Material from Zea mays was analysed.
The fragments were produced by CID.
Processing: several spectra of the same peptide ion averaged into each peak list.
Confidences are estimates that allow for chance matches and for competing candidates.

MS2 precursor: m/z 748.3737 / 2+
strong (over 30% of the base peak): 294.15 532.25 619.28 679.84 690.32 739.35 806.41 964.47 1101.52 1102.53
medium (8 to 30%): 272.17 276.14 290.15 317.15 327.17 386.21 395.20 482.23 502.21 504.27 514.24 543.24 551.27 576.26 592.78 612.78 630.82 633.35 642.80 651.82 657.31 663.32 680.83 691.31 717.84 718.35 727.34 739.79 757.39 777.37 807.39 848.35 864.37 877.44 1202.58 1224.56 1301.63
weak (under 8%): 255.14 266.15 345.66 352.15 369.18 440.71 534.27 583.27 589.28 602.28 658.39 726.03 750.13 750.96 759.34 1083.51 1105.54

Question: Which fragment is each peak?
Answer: 255.14 -> y2-NH3, 266.15 -> a3, 272.17 -> y2, 276.14 -> b3-H2O, 294.15 -> b3, 345.66 -> b7^2, 369.18 -> y3-NH3, 386.21 -> y3, 395.20 -> b4, 514.24 -> b5-H2O, 532.25 -> b5, 551.27 -> y10^2, 592.78 -> y11-H2O^2, 612.78 -> b12^2, 619.28 -> b6, 642.80 -> y12-NH3^2, 679.84 -> y13^2, 690.32 -> b7, 739.35 -> parent-H2O^2, 759.34 -> b8-H2O, 777.37 -> b8, 806.41 -> y7, 864.37 -> b9, 877.44 -> y8, 964.47 -> y9, 1083.51 -> y10-H2O, 1101.52 -> y10, 1102.53 -> y10 M+1, 1202.58 -> y11, 1224.56 -> b12, 1301.63 -> y12

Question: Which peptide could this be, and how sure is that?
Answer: HGVTHSASSFVNPR (99%)

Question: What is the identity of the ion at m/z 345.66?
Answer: The peak at m/z 345.66 belongs to b7^2, i.e. the first 7 residues (HGVTHSA), charge 2+.

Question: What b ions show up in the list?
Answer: b3, b4, b5, b6, b7, b8, b9 and b12.

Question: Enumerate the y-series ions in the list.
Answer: y2, y3, y7, y8, y9, y10, y11, y12 and y13.